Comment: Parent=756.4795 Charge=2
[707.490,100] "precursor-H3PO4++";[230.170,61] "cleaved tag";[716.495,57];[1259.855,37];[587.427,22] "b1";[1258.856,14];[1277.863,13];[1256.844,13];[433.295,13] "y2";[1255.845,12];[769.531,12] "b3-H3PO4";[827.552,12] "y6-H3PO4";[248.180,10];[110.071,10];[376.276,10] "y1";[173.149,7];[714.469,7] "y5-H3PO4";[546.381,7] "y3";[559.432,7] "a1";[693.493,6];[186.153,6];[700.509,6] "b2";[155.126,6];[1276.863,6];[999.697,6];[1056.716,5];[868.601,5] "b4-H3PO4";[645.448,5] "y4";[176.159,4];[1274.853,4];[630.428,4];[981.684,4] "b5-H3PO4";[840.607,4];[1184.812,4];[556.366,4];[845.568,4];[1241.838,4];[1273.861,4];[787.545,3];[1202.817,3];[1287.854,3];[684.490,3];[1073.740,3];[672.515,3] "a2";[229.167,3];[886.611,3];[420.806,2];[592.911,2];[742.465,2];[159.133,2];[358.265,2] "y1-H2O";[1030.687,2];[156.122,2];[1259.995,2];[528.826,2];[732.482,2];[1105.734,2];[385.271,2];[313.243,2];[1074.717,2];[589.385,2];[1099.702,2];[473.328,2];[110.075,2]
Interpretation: (+229.16)-K(+229.16)LS(+79.97)VLGK(+229.16) - 75%; alternatively (+229.16)-K(+229.16)IS(+79.97)VLGK(+229.16) - 25%

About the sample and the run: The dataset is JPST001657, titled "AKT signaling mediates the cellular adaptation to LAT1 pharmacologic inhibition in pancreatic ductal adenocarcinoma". The sample was prepared from Homo sapiens. The enzyme used for digestion was trypsin. The instrument in this experiment was Q Exactive.